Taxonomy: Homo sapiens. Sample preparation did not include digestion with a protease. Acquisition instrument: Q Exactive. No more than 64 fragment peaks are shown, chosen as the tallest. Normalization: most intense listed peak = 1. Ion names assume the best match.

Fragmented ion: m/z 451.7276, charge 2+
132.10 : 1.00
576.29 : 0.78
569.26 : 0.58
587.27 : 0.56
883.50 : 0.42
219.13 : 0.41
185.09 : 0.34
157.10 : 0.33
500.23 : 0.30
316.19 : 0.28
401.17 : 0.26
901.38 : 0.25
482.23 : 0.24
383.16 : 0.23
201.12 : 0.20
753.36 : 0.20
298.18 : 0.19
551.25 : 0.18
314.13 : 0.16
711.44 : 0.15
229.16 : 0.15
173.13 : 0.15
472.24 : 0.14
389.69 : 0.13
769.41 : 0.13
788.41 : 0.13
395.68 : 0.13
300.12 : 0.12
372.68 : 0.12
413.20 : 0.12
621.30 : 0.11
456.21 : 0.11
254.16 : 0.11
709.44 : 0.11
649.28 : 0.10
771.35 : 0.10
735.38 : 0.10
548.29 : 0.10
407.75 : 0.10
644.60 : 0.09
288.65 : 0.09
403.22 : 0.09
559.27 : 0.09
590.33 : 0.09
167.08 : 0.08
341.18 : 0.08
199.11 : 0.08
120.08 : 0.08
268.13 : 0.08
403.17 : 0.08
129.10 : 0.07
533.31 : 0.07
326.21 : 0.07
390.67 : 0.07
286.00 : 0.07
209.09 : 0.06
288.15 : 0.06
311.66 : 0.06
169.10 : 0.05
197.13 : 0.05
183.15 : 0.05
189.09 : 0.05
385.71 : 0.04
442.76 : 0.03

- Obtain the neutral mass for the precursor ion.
  901.441 Da, which is the difference m/z − 1.00728 multiplied by 2.

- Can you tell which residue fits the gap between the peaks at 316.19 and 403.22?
  The gap equals 87.03 and corresponds to serine (S), which has a residue mass of 87.03.

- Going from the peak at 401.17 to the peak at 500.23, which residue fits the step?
  The residue matching the gap of 99.06 is valine (V), residue mass 99.07.

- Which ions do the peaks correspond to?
  132.10: y1 +L, 219.13: y2 +S, 316.19: y3 +P, 403.22: y4 +S, 185.09: b2 +SP, 300.12: b3 +D, 401.17: b4 +T, 500.23: b5 +V, 587.27: b6 +S, 771.35: b8 +PS, 201.12: y2-H2O, 298.18: y3-H2O, 167.08: b2-H2O, 383.16: b4-H2O, 482.23: b5-H2O, 569.26: b6-H2O, 157.10: a2, 472.24: a5, 288.15: internal TVS, 314.13: internal PDT, 413.20: internal PDTV

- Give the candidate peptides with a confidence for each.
  SPDTVSPSL
Match probability: 99%
Other possibilities: none close